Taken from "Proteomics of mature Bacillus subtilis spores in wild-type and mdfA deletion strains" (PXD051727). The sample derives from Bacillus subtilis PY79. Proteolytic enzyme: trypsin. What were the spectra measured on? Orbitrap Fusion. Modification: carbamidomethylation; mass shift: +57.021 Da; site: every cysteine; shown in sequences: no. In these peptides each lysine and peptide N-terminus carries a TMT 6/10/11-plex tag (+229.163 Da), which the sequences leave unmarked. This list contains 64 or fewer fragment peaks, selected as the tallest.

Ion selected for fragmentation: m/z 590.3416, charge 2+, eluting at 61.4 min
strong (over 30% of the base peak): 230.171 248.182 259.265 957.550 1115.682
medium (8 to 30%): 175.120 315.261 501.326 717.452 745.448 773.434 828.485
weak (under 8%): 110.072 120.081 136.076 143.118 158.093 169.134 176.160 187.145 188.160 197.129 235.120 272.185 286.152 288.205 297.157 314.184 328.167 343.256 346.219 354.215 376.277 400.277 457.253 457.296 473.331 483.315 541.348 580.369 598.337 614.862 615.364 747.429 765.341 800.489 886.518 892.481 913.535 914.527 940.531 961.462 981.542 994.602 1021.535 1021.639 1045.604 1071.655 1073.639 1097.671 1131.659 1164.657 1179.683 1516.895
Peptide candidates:
  IGTPFM[+15.9949]LR - 0.90
Calculated mass: 1178.6685 Da; Bonds covered: 6 of 7; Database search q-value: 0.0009; Taxon: Bacillus subtilis; Precursor neutral mass: 1178.669 Da
Fragment matches:
mz,ion
120.081,imm(F)
158.093,y1-17
175.120,y1
230.171,cleaved tag
288.205,y2
315.261,a1
343.256,b1
400.277,b2
473.331,a3
483.315,b3-18
501.326,b3
580.369,b4-18
615.364,y5-64
717.452,a5
745.448,b5
773.434,y7-64
828.485,b6-64
892.481,b6
1179.683,precursor